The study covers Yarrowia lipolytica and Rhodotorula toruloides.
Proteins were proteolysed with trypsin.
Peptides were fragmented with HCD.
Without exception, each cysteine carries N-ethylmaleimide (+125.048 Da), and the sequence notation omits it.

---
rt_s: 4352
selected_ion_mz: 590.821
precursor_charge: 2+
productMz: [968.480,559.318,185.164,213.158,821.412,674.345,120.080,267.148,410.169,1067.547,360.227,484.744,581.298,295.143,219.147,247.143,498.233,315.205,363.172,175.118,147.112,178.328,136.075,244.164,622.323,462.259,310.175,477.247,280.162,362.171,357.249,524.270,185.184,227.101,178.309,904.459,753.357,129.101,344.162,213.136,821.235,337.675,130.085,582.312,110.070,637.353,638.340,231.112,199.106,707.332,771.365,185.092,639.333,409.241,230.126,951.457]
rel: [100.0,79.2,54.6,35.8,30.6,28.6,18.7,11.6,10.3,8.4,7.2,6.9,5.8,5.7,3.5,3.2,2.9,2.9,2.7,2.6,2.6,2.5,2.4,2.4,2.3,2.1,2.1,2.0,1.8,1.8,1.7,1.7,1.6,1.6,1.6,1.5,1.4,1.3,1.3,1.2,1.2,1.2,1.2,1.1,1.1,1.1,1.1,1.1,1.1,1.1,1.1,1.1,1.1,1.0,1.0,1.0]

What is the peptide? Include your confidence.
IVFFDPSLSR (99%)

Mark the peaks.
F immonium 120.080 | y1 175.118 | PS internal 185.092 | a2 185.164 | b2 213.158 | VF-CO internal 219.147 | VF internal 247.143 | FF-CO internal 267.148 | y5++ 280.162 | FF internal 295.143 | y6++ 337.675 | b3 360.227 | FFD internal 410.169 | y8++ 484.744 | y5 559.318 | p-NH3++ 582.312 | b5 622.323 | y6 674.345 | y7 821.412 | y8-NH3 951.457 | y8 968.480 | y9 1067.547

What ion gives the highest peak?
The annotation at m/z 968.480 is y8, which stands for the last 8 residues (FFDPSLSR), charge 1+.